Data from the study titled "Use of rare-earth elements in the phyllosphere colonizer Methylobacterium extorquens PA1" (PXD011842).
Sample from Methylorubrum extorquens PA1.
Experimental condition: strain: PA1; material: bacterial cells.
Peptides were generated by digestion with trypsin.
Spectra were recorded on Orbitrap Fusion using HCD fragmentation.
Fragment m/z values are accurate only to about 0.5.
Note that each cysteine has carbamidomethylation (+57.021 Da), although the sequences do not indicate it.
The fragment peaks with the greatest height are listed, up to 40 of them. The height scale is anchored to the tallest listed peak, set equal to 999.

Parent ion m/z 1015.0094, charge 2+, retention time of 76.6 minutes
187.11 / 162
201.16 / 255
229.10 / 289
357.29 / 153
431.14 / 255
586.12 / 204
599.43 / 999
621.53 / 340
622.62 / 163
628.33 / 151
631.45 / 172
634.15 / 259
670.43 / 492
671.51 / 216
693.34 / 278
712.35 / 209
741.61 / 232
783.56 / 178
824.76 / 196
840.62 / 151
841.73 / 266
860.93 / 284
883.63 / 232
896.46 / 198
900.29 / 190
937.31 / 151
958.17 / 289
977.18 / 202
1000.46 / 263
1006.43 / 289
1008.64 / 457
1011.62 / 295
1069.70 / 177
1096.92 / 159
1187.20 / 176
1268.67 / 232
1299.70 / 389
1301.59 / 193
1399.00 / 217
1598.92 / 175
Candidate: DLSDVTVETNDGLAPEVVR 0.99
Modified residues: none
Chemical formula: C85H141N23O34
Calculated monoisotopic mass: 2028.0011 Da
Mass error: +1.5 ppm
Share of listed intensity explained: 43%
Bond coverage: 10 of 18
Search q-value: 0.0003
Precursor neutral mass: 2028.004 Da
Residues the ladder does not order: D1-L2, S3-D4, V5-T6, N10-D11, P15-R19
Identified fragments: y5 = 599.43 | y6 = 670.43 | y7 = 783.56 | y8 = 840.62 | y10 = 1069.70 | y11++ = 586.12 | y12 = 1299.70 | y15 = 1598.92 | b2 = 229.10 | b4 = 431.14 | b6 = 631.45 | y14-H2O++ = 741.61 | b7-H2O = 712.35 | a2 = 201.16 | y6 isotope = 671.51